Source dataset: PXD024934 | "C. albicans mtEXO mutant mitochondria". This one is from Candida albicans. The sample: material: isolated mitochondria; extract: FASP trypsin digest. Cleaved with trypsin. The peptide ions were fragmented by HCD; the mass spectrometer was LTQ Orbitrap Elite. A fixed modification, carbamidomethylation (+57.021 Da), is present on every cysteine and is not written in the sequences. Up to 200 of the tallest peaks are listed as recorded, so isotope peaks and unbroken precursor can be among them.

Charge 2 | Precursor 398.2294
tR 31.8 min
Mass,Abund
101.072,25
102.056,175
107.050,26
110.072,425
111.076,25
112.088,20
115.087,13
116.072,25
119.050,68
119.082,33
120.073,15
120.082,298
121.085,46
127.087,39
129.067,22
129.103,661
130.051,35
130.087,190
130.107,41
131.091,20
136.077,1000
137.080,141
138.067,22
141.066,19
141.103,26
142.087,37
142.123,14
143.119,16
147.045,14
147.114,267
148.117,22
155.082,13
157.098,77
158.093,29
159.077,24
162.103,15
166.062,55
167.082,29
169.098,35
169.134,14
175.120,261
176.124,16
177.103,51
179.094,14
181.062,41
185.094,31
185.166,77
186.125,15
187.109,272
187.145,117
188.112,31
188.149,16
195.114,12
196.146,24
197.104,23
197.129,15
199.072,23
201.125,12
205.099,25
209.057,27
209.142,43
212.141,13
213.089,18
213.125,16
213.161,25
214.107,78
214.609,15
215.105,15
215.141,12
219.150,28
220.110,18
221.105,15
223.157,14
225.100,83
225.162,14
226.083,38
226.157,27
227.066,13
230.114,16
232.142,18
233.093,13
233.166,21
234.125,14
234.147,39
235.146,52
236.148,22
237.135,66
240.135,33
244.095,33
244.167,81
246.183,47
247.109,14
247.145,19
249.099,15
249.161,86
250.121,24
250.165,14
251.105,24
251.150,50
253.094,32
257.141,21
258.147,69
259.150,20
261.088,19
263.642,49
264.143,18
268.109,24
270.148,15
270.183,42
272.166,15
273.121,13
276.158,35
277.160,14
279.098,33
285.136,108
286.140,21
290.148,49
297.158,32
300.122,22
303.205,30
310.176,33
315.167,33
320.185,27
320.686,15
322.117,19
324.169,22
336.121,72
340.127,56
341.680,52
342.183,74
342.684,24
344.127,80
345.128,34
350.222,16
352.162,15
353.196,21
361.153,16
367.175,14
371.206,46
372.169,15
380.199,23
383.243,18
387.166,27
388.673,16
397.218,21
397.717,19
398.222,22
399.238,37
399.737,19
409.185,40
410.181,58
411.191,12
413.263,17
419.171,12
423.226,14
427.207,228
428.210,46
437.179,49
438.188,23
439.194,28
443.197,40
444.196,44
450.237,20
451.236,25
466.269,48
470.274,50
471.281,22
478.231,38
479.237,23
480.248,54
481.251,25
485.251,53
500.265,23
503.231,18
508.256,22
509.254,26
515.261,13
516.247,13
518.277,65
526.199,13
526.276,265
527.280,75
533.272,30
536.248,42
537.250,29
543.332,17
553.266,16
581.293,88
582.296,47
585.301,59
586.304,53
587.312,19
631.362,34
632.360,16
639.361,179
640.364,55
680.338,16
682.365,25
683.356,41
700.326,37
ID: GVIVHDR
Reliability: 95%
Calculated mass: 794.4399 Da
Error: +5.5 ppm
Intensity explained: 27%
Protein match: Mannose-1-phosphate guanyltransferase (MPG1, O93827)
Termini: one end was not made by the enzyme
Order not fixed by the main ion series: G1-V2
Labelled peaks:
a2	129.103
immonium H	110.072
y4	526.276
y1	175.120
y3	427.207
y5	639.361
b2	157.098
y4 M+1	527.280
y3-NH3	410.181
y5 M+1	640.364
y2	290.148
y4++	263.642
y3 M+1	428.210
b3	270.183
a2 M+1	130.107
y1-NH3	158.093
y5++	320.185
y4-NH3	509.254
immonium H M+1	111.076
immonium R-NH3	112.088
y4++ M+1	264.143
y1 M+1	176.124
int. IVH	350.222
y5++ M+1	320.686
int. VHD	352.162
y2-NH3	273.121